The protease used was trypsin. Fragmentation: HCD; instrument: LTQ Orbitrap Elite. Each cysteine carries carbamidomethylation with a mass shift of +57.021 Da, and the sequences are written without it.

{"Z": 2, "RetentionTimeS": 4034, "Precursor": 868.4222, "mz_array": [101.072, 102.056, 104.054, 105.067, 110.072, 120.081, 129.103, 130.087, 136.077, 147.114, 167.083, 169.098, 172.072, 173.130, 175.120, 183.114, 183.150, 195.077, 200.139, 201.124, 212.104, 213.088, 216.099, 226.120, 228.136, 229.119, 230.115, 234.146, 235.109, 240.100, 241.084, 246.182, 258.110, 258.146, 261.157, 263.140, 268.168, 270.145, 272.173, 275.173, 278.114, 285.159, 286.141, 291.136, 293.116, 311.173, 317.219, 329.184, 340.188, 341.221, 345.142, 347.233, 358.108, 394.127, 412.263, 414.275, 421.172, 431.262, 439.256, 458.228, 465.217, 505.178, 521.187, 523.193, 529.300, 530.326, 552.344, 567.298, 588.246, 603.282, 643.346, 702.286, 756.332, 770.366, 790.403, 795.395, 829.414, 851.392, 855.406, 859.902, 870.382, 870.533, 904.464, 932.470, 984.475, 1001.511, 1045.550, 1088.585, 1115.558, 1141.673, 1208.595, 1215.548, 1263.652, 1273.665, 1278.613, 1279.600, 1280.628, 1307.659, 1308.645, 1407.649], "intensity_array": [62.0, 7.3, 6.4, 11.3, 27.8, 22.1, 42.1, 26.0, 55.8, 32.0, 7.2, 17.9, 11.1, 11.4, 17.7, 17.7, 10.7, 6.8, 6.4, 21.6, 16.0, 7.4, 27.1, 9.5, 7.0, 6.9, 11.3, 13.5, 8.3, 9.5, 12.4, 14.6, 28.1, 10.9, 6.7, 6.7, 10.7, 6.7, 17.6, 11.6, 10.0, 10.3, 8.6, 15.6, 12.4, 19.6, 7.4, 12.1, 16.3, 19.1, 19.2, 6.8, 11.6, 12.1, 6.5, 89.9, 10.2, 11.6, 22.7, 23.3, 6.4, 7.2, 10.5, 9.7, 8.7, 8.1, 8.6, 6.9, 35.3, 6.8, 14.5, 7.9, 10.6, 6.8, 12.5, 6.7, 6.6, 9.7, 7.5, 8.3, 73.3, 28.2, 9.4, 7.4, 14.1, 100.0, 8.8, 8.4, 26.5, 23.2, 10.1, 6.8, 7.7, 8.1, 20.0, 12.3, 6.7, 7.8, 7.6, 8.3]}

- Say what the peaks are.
  101.072 imm Q
102.056 imm E
120.081 imm F
129.103 y1-H2O
130.087 y1-NH3
136.077 imm Y
147.114 y1
173.130 a2
183.114 b2-H2O
201.124 b2
246.182 y2
268.168 PAV internal
311.173 b3-H2O
317.219 y3
329.184 b3
345.142 SQE internal
414.275 y4
421.172 QEY internal
458.228 b4
529.300 y5
588.246 PNFND internal
603.282 b5-H2O
643.346 y6
790.403 y7
859.902 precursor-NH3++
904.464 y8
984.475 y9-NH3
1001.511 y9
1115.558 y10
1278.613 y11
1407.649 y12

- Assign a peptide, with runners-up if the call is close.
  1. LSQEYNPNFNDPAVK: 0.99